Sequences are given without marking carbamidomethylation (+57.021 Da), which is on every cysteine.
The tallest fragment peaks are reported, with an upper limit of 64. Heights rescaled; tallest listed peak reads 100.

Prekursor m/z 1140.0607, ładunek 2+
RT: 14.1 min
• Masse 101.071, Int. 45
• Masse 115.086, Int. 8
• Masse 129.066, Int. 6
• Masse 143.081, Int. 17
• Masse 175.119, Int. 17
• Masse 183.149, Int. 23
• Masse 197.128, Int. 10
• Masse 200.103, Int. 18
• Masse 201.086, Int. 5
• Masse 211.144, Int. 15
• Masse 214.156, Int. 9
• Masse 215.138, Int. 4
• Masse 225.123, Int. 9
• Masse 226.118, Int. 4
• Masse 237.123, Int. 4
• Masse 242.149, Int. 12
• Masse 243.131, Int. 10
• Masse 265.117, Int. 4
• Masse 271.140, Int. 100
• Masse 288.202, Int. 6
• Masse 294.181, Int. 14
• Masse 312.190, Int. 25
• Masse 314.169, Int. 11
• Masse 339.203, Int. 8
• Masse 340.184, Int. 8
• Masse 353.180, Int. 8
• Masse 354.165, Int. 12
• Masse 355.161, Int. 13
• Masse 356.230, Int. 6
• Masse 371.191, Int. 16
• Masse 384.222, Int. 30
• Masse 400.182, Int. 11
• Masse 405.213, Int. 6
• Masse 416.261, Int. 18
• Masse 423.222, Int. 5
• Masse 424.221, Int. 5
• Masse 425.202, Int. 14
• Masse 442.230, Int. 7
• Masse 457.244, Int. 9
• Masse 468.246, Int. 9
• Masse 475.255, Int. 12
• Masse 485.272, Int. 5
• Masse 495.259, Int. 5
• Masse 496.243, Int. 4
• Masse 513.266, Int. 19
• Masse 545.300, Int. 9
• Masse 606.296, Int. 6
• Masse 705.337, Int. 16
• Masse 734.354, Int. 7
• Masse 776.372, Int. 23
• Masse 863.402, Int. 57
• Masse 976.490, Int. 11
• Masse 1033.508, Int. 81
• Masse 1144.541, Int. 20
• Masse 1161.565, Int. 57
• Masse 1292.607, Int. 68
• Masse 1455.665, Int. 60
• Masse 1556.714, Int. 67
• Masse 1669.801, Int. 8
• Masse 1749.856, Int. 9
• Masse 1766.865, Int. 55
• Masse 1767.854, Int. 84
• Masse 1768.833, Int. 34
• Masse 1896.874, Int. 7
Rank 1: AAQLEPITYMQGLSACEQIR
Probability: 99%
Modifications: only the fixed ones | Molecular formula: C97H159N27O32S2 | Monoisotopic mass: 2278.1086 Da | Precursor mass error: -0.8 ppm | Bond coverage: 18 of 19
Interpreted peaks: 271.140: b_3, 1767.854: y_15 iso1, 1033.508: y_9, 1292.607: y_11, 1556.714: y_13, 1455.665: y_12, 863.402: y_7, 1161.565: y_10, 1766.865: y_15, 101.071: immonium Q, 384.222: b_4, 312.190: internal-PIT, 183.149: internal-PI-CO, 776.372: y_6, 1144.541: y_10-NH3, 513.266: b_5, 200.103: internal-AQ, 416.261: y_3, 143.081: b_2, 175.119: y_1, 705.337: y_5, 371.191: internal-QLE, 211.144: internal-PI, 294.181: internal-PIT-H2O, 242.149: internal-QL, 475.255: internal-PITY, 976.490: y_8, 243.131: internal-LE, 197.128: internal-IT-H2O, 468.246: internal-QLEP, 545.300: y_4, 225.123: internal-LE-H2O, 214.156: internal-QL-CO, 115.086: a_2, 340.184: internal-LEP, 353.180: internal-QLE-H2O, 1669.801: y_14, 734.354: internal-PITYMQ, 442.230: internal-AQLE, 288.202: y_2, 356.230: a_4, 606.296: internal-PITYM, 485.272: a_5, 495.259: b_5-H2O, 215.138: internal-IT, 237.123: internal-TY-CO, 265.117: internal-TY, 496.243: b_5-NH3

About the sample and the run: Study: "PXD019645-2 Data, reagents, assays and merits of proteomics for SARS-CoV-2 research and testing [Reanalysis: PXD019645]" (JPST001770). The protease here was trypsin. Which instrument? Orbitrap Fusion Lumos.